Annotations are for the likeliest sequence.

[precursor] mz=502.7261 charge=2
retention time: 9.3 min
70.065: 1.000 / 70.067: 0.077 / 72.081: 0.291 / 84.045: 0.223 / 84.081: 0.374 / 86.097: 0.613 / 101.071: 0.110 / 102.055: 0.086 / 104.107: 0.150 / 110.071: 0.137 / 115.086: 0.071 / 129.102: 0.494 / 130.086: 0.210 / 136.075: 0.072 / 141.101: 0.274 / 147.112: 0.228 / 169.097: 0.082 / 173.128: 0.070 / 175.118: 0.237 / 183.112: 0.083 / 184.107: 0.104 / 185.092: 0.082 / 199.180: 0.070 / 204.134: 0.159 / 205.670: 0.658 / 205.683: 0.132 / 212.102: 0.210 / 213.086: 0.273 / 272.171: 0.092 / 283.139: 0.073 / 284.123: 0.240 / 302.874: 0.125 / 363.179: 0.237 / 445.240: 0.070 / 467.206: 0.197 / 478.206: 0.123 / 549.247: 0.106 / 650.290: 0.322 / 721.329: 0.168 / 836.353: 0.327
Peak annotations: 175.12 (y1 +R); 363.18 (y3 +MG); 478.21 (y4 +D); 549.25 (y5 +A); 650.29 (y6 +T); 721.33 (y7 +A); 836.35 (y8 +D); 467.21 (y9^2 +P); 169.10 (b2 +AP); 284.12 (b3 +D); 141.10 (a2); 70.07 (immonium P)
Top candidate: APDATADMGR - 0.99
Modified residues: none; Precursor error: -1.6 ppm; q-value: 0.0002; Precursor neutral mass: 1003.438 Da

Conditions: Material from Mus musculus was analysed. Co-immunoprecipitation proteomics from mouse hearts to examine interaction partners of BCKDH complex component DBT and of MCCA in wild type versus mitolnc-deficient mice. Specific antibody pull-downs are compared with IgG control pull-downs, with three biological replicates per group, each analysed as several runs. Recorded for this sample: genotype: wild type; treatment: anti-DBT antibody pull-down. Protease: trypsin. Fragment spectra were generated by HCD and measured on Q Exactive.